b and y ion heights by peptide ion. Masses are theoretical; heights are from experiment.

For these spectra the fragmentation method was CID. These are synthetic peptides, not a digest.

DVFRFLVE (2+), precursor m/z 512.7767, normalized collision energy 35
- 877.493: 100 <b7>
- 810.451: 38 <y6>
- 778.425: 69 <b6>
- 665.341: 4 <b5>
- 663.382: 5 <y5>
- 518.272: 1 <b4>
- 439.250: 45 <b7(2+)>
- 405.729: 3 <y6(2+)>
- 389.716: 7 <b6(2+)>
- 362.171: 2 <b3>
- 360.213: 5 <y3>
- 247.129: 42 <y2>
- 215.103: 10 <b2>
- 148.060: 12 <y1>

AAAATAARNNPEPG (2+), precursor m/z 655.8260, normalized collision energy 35
- 1138.560: 100 <b12>
- 1026.496: 2 <y10>
- 925.449: 3 <y9>
- 912.465: 29 <b10>
- 854.411: 9 <y8>
- 798.422: 3 <b9>
- 783.374: 5 <y7>
- 684.379: 4 <b8>
- 627.273: 4 <y6>
- 618.310: 8 <b13(2+)>
- 584.789: 2 <y12(2+)>
- 569.784: 72 <b12(2+)>
- 549.270: 1 <y11(2+)>
- 528.278: 4 <b7>
- 513.230: 2 <y5>
- 505.262: 4 <b11(2+)>
- 457.241: 6 <b6>
- 399.714: 2 <b9(2+)>
- 399.187: 10 <y4>
- 386.203: 2 <b5>

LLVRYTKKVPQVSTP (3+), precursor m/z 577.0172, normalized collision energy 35
- 808.480: 15 <y14(2+)>
- 807.490: 100 <b14(2+)>
- 756.967: 17 <b13(2+)>
- 751.938: 2 <y13(2+)>
- 713.451: 7 <b12(2+)>
- 663.916: 2 <b11(2+)>
- 628.330: 2 <y6>
- 551.361: 5 <b9(2+)>
- 501.827: 2 <b8(2+)>
- 227.175: 1 <b2>
- 217.118: 2 <y2>

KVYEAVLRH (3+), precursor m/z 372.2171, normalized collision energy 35
- 724.410: 5 <y6>
- 690.382: 6 <b6>
- 595.367: 10 <y5>
- 591.314: 31 <b5>
- 524.330: 17 <y4>
- 520.277: 10 <b4>
- 493.775: 51 <y8(2+)>
- 480.287: 38 <b8(2+)>
- 444.240: 45 <y7(2+)>
- 425.262: 100 <y3>
- 391.234: 1 <b3>
- 362.709: 2 <y6(2+)>
- 345.695: 2 <b6(2+)>
- 312.178: 17 <y2>
- 298.187: 20 <y5(2+)>
- 296.160: 1 <b5(2+)>
- 262.669: 24 <y4(2+)>
- 228.171: 1 <b2>
- 213.135: 13 <y3(2+)>
- 156.077: 22 <y1>

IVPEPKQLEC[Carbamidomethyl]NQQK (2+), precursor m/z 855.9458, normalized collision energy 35
- 1498.732: 3 <y12>
- 1272.636: 7 <y10>
- 1047.489: 3 <y8>
- 1034.588: 1 <b9>
- 919.430: 3 <y7>
- 806.346: 2 <y6>
- 799.404: 3 <y13(2+)>
- 792.461: 1 <b7>
- 749.870: 100 <y12(2+)>
- 677.304: 6 <y5>
- 636.822: 30 <y10(2+)>